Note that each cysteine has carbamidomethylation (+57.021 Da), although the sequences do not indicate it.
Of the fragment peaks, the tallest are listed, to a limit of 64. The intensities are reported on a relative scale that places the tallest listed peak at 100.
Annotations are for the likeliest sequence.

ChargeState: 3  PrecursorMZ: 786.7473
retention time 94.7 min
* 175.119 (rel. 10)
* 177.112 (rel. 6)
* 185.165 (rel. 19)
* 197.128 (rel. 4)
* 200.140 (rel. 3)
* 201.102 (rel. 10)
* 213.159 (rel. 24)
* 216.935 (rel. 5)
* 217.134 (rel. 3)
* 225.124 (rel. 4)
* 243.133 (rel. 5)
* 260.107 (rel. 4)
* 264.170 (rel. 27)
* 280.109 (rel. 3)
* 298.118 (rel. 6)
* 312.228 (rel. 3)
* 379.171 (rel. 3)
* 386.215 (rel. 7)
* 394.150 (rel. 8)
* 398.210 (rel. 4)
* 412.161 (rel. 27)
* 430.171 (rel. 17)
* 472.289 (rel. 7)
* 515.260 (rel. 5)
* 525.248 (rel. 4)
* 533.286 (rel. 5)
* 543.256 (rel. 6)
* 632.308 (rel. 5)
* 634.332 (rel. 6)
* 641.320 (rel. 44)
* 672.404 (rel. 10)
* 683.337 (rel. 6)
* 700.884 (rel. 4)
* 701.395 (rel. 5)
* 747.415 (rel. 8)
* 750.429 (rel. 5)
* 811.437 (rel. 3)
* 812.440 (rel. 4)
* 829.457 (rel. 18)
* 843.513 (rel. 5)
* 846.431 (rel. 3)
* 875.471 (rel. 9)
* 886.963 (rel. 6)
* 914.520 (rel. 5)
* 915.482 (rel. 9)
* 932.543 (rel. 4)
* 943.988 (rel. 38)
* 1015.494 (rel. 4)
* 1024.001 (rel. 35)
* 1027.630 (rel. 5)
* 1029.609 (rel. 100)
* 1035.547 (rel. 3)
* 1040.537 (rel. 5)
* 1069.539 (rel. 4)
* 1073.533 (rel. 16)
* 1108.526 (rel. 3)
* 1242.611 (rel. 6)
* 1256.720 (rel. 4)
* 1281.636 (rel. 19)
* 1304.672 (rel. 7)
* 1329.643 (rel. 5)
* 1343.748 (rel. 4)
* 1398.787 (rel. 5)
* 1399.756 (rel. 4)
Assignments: y1 +R = 175.119 | y11 = 1343.748 | y12++ +G = 700.884 | y13++ +V = 750.429 | y15++ +GT = 829.457 | y16++ +D = 886.963 | y17++ +G = 915.482 | y18++ +G = 943.988 | y19++ +C = 1024.001 | y20++ +V = 1073.533 | b2 +VL = 213.159 | b3 +V = 312.228 | b11 = 1015.494 | a2 = 185.165
Rank 1: VLVCGGDGTVGWVLAALEETRR (90%)
Mods: only the fixed ones
Chemical formula: C102H168N30O32S
Precursor mass error: +1.7 ppm
Matched intensity: 30%
Bonds covered: 10 of 21
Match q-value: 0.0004
Residues the ladder does not order: V1-L2, G8-T9, W12-R21

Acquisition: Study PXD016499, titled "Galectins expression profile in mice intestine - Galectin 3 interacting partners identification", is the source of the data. The sample was prepared from Mus musculus. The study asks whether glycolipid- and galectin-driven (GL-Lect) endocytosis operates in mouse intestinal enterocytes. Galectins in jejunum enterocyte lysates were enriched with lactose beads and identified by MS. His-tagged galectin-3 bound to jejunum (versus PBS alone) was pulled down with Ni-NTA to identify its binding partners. Sample details: strain: C57BL/6; material: jejunum enterocytes. The protein sample was treated with trypsin for digestion. Fragmentation by HCD.